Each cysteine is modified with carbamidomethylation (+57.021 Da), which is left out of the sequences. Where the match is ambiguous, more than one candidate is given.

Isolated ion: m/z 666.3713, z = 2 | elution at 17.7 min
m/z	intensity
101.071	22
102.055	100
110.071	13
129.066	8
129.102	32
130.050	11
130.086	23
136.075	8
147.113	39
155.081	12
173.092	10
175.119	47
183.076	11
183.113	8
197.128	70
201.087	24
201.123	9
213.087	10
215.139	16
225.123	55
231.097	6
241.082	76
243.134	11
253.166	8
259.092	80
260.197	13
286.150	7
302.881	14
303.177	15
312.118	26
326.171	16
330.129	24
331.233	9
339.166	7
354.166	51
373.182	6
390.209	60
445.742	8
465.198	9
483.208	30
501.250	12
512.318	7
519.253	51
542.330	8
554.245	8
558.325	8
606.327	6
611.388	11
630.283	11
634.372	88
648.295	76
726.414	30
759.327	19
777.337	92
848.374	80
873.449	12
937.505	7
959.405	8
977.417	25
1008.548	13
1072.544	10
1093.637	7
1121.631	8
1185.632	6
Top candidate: LRLEVN(deam)M(ox)QALK (prob. 0.90)
Explained intensity: 28%; Bonds covered: 7 of 10; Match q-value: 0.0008; Source protein: Myosin-11 (Myh11, O08638); Position in protein: 1563-1573; Protein's organism: Mus musculus; Measured neutral mass: 1330.728 Da; Residues the ladder does not order: L1-E4
Identified fragments: 147.113 is y1+ +K, 260.197 is y2+ +L, 331.233 is y3+ +A, 606.327 is y5+ +M(ox)Q, 512.318 is b4+, 611.388 is b5+ +V, 726.414 is b6+ +N(deam), 873.449 is b7+ +M(ox), 1072.544 is b9+ +QA, 1185.632 is b10+ +L, 129.102 is y1-H2O+, 130.086 is y1-NH3+, 542.330 is y5-CH4SO+, 253.166 is b2-NH3+, 937.505 is b8-CH4SO+, 1008.548 is b9-CH4SO+, 1121.631 is b10-CH4SO+, 634.372 is parent-CH4SO++, 101.071 is imm Q, 102.055 is imm E

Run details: The sample originates from Mus musculus. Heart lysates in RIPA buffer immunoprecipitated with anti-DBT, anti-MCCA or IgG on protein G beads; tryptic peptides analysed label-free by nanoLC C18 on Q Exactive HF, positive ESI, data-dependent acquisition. The sample: treatment: IgG control pull-down. Protein cleavage by trypsin. The experiment used HCD for fragmentation.